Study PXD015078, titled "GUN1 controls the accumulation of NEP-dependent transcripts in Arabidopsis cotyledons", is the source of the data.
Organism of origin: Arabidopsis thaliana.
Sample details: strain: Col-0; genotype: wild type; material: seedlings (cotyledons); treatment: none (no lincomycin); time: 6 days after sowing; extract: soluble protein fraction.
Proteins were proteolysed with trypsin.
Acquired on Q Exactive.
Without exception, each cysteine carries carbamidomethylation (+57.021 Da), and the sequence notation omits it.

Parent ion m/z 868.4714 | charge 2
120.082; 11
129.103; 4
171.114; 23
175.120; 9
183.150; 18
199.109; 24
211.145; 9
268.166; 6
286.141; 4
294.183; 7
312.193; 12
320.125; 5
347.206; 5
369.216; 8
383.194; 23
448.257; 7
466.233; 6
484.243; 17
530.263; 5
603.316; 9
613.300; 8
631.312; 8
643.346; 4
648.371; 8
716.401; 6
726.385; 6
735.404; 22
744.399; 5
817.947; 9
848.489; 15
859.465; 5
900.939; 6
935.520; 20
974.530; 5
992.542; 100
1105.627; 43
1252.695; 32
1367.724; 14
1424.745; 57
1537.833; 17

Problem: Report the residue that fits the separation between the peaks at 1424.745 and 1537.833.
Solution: The observed gap, 113.088, agrees with the residue mass of leucine or isoleucine (L/I), 113.084.

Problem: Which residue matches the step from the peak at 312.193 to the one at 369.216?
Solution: The gap is 57.023, which matches glycine (G), residue mass 57.021.

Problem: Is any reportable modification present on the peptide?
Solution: No, there is none to report.

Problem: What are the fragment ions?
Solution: 175.12: y1; 347.21: y3; 448.26: y4; 648.37: y6; 735.40: y7; 848.49: y8; 935.52: y9; 992.54: y10; 1105.63: y11; 1252.70: y12; 1367.72: y13; 1424.75: y14; 1537.83: y15; 817.95: y16^2; 199.11: b2; 312.19: b3; 369.22: b4; 484.24: b5; 631.31: b6; 744.40: b7; 974.53: y10-H2O; 294.18: b3-H2O; 466.23: b5-H2O; 613.30: b6-H2O; 726.39: b7-H2O; 171.11: a2; 603.32: a6; 716.40: a7; 859.47: precursor-H2O^2; 183.15: int(PI-CO); 211.15: int(PI); 268.17: int(PIG); 286.14: int(IGD); 320.13: int(GDF); 383.19: int(PIGD); 530.26: int(PIGDF); 643.35: int(PIGDFL); 120.08: imm F

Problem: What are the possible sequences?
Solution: TPIGDFLGSLSSLTATR (confidence 0.99)

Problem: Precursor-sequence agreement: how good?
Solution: Since the calculated m/z is 868.4649, the error works out to +7.5 ppm.

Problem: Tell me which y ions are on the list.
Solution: y1, y3, y4, y6, y7, y8, y9, y10, y11, y12, y13, y14, y15 and y16.

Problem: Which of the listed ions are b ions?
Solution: b2, b3, b4, b5, b6 and b7.

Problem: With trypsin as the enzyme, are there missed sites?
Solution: None.